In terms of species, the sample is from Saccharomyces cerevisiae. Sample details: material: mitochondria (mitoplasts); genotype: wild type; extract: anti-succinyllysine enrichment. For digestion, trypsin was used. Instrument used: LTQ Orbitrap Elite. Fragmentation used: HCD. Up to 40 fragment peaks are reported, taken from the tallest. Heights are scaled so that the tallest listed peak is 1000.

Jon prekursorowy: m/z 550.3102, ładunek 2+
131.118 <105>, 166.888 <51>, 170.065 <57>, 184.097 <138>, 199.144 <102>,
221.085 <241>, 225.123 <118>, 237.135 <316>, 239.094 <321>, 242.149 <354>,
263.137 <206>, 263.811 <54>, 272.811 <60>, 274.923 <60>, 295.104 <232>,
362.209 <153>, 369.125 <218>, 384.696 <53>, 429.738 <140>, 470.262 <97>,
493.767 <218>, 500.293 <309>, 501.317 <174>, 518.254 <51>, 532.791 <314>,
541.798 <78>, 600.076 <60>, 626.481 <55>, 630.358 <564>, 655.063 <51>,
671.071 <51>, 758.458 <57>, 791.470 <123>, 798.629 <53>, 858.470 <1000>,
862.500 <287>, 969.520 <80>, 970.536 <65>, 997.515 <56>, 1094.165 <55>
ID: LQK(succ)EVNLR
Estimated probability: 0.98
Modifications: succinylation on K3 | Theoretical neutral mass: 1098.6033 Da | Cleavages seen: 4 of 7 | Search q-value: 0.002 | Protein: External NADH-ubiquinone oxidoreductase 2, mitochondrial (NDE2, Q07500) | Residues: 460-467 | Species: Saccharomyces cerevisiae | Observed mass: 1098.606 Da | Order not shown by the fragments: V5-R8
What each peak is:
- b2-17, 225.123
- b2, 242.149
- y6(2+), 429.738
- b3, 470.262
- y7(2+), 493.767
- y4, 501.317
- parent-17(2+), 541.798
- y5, 630.358
- y6, 858.470